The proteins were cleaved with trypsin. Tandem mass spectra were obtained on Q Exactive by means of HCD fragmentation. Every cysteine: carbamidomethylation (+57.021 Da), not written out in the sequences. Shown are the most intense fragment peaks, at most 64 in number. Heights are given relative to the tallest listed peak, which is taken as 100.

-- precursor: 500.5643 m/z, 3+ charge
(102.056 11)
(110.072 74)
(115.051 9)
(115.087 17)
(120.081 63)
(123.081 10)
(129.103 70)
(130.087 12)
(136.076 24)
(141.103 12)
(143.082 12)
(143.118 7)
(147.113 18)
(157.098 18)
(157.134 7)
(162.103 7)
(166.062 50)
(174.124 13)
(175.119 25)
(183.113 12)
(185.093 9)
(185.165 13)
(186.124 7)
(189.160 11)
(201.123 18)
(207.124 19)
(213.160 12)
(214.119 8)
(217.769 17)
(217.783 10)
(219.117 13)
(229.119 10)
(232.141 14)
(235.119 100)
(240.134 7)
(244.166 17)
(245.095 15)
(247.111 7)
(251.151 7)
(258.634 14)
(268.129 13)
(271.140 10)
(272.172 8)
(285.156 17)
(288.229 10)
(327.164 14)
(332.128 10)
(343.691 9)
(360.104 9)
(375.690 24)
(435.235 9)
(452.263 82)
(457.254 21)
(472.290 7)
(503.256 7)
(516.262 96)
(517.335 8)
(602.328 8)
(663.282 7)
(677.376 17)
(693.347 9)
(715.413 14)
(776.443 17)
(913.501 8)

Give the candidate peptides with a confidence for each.
SPM[+15.9949]VGFDPHPPM[+15.9949]R - almost certain, 98%

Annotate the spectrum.
110.072 [immonium H]; 120.081 [immonium F]; 157.098 [a_2]; 175.119 [y_1]; 185.093 [b_2]; 258.634 [y_4(2+)]; 268.129 [b_3-CH4SO]; 327.164 [y_5(2+)]; 332.128 [b_3]; 343.691 [y_6-CH4SO(2+)]; 375.690 [y_6(2+)]; 452.263 [y_4-CH4SO]; 516.262 [y_4]; 663.282 [b_12(2+)]

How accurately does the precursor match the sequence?
Error +0.9 ppm vs. calculated m/z 500.5638.

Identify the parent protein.
Isoform 3 of Transducin-like enhancer protein 3 (TLE3, Q04726-3), residues 410 to 422 (other genes whose proteins hold it: 1).